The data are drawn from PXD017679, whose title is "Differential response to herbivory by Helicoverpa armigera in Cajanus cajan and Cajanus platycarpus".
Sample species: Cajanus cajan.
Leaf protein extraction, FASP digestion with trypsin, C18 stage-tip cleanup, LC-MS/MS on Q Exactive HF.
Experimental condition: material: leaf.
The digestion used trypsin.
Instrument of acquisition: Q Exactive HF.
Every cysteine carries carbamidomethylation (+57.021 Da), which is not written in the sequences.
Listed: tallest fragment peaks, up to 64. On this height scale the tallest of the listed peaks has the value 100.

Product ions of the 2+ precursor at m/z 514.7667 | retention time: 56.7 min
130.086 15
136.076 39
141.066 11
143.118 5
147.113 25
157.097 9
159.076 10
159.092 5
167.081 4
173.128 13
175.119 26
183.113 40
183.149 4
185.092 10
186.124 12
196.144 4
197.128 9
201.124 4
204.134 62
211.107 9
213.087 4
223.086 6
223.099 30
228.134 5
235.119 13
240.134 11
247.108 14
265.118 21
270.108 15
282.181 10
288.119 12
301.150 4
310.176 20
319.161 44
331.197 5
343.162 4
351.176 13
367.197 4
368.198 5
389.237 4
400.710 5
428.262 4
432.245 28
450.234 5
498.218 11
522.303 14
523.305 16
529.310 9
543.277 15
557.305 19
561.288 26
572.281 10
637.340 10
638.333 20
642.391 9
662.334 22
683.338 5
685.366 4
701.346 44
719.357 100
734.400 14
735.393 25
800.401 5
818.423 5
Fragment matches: 147.113 = y1, 204.134 = y2, 319.161 = y3, 432.245 = y4, 561.288 = y5, 662.334 = y6, 719.357 = y7, 818.423 = y8, 211.107 = b2, 310.176 = b3, 367.197 = b4, 130.086 = y1-NH3, 186.124 = y2-H2O, 301.150 = y3-H2O, 543.277 = y5-H2O, 701.346 = y7-H2O, 351.176 = y7-H2O++, 400.710 = y8-H2O++, 450.234 = b5-H2O, 183.113 = a2, 282.181 = a3, 141.066 = internal GT-H2O, 157.097 = internal VG, 159.076 = internal GT, 270.108 = internal GTE-H2O, 288.119 = internal GTE
Peptide matches:
1) [Gln->pyro-Glu]-QVVGTELDGK (prob. 99%)
PTMs: cyclisation to pyroglutamate on the N-terminus; Chemical formula: C44H73N11O17; Precursor mass error: +0.2 ppm; Intensity explained: 58%; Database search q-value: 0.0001; Protein's organism: Cajanus cajan; Residues whose order the peaks leave open: Q1-V2